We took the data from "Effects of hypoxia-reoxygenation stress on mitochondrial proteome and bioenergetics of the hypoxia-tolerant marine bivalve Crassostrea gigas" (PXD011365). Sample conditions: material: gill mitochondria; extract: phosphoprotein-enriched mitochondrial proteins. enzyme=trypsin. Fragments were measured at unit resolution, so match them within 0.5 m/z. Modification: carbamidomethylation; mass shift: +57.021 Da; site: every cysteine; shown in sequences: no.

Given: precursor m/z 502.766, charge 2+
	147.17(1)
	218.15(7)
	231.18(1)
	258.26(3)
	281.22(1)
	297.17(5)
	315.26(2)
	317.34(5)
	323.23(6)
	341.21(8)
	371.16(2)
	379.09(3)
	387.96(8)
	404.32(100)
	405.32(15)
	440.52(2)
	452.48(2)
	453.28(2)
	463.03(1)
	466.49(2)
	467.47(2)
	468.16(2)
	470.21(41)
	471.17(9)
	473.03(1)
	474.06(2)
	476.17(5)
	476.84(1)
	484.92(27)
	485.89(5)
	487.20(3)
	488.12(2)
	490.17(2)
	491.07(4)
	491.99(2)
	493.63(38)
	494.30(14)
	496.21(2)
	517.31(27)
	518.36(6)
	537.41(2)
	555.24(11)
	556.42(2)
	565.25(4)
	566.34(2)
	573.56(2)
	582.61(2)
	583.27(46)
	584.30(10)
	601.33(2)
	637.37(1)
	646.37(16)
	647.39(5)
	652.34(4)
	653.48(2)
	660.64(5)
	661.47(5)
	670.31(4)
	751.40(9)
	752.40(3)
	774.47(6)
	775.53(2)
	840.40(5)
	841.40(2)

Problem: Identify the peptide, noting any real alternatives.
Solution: ETQEISVAK
Chance of being right: 99%

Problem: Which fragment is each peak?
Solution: 147.17 (y1), 218.15 (y2), 317.34 (y3), 341.21 (b3-H2O), 404.32 (y4), 405.32 (y4 M+1), 470.21 (b4-H2O), 493.63 (parent-H2O^2), 517.31 (y5), 518.36 (y5 M+1), 583.27 (b5-H2O), 601.33 (b5), 646.37 (y6), 647.39 (y6 M+1), 670.31 (b6-H2O), 774.47 (y7), 775.53 (y7 M+1), 840.40 (b8-H2O)

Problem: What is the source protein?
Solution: Vitellogenin (A0A8W8LNZ3), residues 1060 to 1068; number of other genes with the same peptide: 2.

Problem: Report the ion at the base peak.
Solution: The annotation at m/z 404.32 is y4, which stands for the last 4 residues (SVAK), charge 1+.

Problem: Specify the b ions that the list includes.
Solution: b5.